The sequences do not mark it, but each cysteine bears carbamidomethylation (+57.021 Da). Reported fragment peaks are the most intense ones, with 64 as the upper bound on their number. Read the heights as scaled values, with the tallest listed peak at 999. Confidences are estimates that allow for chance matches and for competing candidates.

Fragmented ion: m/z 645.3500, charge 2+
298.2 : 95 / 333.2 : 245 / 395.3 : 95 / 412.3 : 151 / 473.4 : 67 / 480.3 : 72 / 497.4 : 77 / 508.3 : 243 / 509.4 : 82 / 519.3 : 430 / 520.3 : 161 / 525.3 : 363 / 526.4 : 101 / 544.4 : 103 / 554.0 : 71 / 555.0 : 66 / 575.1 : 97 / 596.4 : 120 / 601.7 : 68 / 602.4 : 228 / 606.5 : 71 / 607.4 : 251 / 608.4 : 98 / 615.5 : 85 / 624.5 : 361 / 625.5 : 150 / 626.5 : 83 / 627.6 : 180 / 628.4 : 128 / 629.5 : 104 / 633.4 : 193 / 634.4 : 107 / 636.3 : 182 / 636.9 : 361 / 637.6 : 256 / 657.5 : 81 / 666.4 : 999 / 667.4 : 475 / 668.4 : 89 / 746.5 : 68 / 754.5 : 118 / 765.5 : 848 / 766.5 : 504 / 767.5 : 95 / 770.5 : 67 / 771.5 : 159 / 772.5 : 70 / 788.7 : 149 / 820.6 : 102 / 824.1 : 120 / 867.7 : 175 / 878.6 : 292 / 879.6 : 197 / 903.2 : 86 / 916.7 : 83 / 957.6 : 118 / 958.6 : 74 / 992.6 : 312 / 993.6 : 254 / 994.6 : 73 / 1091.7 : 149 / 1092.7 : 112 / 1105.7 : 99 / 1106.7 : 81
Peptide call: SPLNLVFWSAR, probability 0.99
Elemental formula: C61H92N16O15
Theoretical neutral mass: 1288.6928 Da
Precursor error: -5.7 ppm
Bond coverage: 7 of 10
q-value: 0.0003
Precursor neutral mass: 1288.685 Da
Residues the ladder does not order: S1-P2, S9-R11
Fragment matches:
298.2 : 95 "b3" / 333.2 : 245 "y3" / 395.3 : 95 "b4-NH3" / 412.3 : 151 "b4" / 473.4 : 67 "unassigned" / 480.3 : 72 "unassigned" / 497.4 : 77 "unassigned" / 508.3 : 243 "b5-NH3" / 509.4 : 82 "b5-NH3 M+1" / 519.3 : 430 "y4" / 520.3 : 161 "y4 M+1" / 525.3 : 363 "b5" / 526.4 : 101 "b5 M+1" / 544.4 : 103 "unassigned" / 554.0 : 71 "unassigned" / 555.0 : 66 "unassigned" / 575.1 : 97 "unassigned" / 596.4 : 120 "a6" / 601.7 : 68 "unassigned" / 602.4 : 228 "unassigned" / 606.5 : 71 "b6-H2O" / 607.4 : 251 "b6-NH3" / 608.4 : 98 "b6-NH3 M+1" / 615.5 : 85 "unassigned" / 624.5 : 361 "b6" / 625.5 : 150 "b6 M+1" / 626.5 : 83 "unassigned" / 627.6 : 180 "unassigned" / 628.4 : 128 "unassigned" / 629.5 : 104 "unassigned" / 633.4 : 193 "unassigned" / 634.4 : 107 "unassigned" / 636.3 : 182 "parent-H2O 2+" / 636.9 : 361 "unassigned" / 637.6 : 256 "unassigned" / 657.5 : 81 "unassigned" / 666.4 : 999 "y5" / 667.4 : 475 "y5 M+1" / 668.4 : 89 "unassigned" / 746.5 : 68 "unassigned" / 754.5 : 118 "b7-NH3" / 765.5 : 848 "y6" / 766.5 : 504 "y6 M+1" / 767.5 : 95 "unassigned" / 770.5 : 67 "unassigned" / 771.5 : 159 "b7" / 772.5 : 70 "b7 M+1" / 788.7 : 149 "unassigned" / 820.6 : 102 "unassigned" / 824.1 : 120 "unassigned" / 867.7 : 175 "unassigned" / 878.6 : 292 "y7" / 879.6 : 197 "y7 M+1" / 903.2 : 86 "unassigned" / 916.7 : 83 "unassigned" / 957.6 : 118 "b8" / 958.6 : 74 "b8 M+1" / 992.6 : 312 "y8" / 993.6 : 254 "unassigned" / 994.6 : 73 "unassigned" / 1091.7 : 149 "unassigned" / 1092.7 : 112 "unassigned" / 1105.7 : 99 "y9" / 1106.7 : 81 "y9 M+1"

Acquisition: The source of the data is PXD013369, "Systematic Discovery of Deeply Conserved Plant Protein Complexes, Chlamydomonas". Material from Chlamydomonas reinhardtii was analysed. Conditions of this sample: run type: fraction series; strain: UTEX 2337 (cell wall-less); material: whole cells; extract: nuclear extract (CelLytic PN kit); method: size exclusion fractionation (BioSep-SEC-s4000), Orbitrap Fusion; fraction: 34. Protein digestion was performed with trypsin. Low-resolution MS/MS; allow 0.5 m/z on fragment masses.